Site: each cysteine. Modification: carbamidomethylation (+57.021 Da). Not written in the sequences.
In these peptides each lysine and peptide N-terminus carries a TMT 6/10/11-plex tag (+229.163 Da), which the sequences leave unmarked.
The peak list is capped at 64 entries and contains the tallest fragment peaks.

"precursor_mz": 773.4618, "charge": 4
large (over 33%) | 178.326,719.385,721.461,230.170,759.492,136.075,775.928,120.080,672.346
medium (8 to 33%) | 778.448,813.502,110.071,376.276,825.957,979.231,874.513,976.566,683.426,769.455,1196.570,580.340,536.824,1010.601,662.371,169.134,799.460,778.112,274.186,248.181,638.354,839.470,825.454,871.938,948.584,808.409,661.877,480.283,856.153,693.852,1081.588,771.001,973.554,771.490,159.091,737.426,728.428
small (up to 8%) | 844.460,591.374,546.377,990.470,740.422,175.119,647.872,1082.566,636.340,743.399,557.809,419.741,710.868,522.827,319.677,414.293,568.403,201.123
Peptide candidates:
* EKENLSYDLVPLKN(deam)GGVGIK, confident
Error: +1.1 ppm
Intensity explained: 45%
Bond coverage: 11 of 19
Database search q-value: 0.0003
Protein match: Heat shock protein 105 kDa (HSPH1, Q92598)
Precursor neutral mass: 3089.818 Da
Order not shown by the fragments: E1-N4, P11-K13, G15-V17, G18-I19
Peaks accounted for: b8^2 at 719.385 | y10^2 at 721.461 | tag ion at 230.170 | y6 at 759.492 | imm(Y) at 136.075 | b9^2 at 775.928 | b14^3 iso1 at 778.448 | y1 at 376.276 | y7 at 874.513 | internal PLKN(deam) at 683.426 | b6^2 at 580.340 | b5^2 at 536.824 | b14^3 at 778.112 | b10^2 at 825.454 | b7^2 at 661.877 | b4^2 at 480.283 | y11^2 at 771.001 | y3 at 546.377 | b8-17^2 at 710.868 | internal PLK at 568.403

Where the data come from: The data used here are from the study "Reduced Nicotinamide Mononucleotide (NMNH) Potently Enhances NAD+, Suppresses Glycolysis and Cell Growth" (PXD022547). In terms of species, the sample is from Homo sapiens. Recorded for this sample: material: cultured cells. Proteins were digested with trypsin. Peptides were fragmented with HCD and the spectra were recorded on Orbitrap Fusion Lumos.